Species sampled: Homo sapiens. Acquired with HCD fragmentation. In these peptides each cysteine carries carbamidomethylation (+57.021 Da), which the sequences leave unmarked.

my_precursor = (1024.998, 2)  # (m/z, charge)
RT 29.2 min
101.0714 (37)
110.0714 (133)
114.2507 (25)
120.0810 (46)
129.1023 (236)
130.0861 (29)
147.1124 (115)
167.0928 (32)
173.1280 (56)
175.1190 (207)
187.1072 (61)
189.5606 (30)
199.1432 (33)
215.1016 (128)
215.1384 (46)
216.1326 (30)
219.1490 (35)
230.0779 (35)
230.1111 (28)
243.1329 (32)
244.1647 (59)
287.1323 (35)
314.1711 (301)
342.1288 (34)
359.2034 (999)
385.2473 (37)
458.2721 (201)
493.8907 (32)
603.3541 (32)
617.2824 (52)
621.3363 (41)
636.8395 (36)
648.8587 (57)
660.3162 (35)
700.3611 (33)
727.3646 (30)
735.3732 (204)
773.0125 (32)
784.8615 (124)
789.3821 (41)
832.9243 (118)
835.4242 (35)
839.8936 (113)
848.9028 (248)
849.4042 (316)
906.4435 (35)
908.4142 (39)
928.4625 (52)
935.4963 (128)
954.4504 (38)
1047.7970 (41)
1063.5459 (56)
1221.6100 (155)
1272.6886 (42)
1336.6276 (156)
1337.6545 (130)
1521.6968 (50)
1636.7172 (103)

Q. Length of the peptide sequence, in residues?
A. 19 residues long.

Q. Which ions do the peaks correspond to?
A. 359.20 (y3), 314.17 (b3), 175.12 (y1), 735.37 (y6), 458.27 (y4), 1336.63 (y12), 1221.61 (y11), 935.50 (y8), 215.10 (b2), 187.11 (a2), 1063.55 (y9), 621.34 (y5), 101.07 (Q immonium), 230.08 (int DN), 660.32 (y12-NH3(2+)), 287.13 (int GTQ), 199.14 (int VV), 230.11 (int TQ)

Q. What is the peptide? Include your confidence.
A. VDVVDNADGTQTVNYVPSR (99%)

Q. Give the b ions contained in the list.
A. b2 and b3.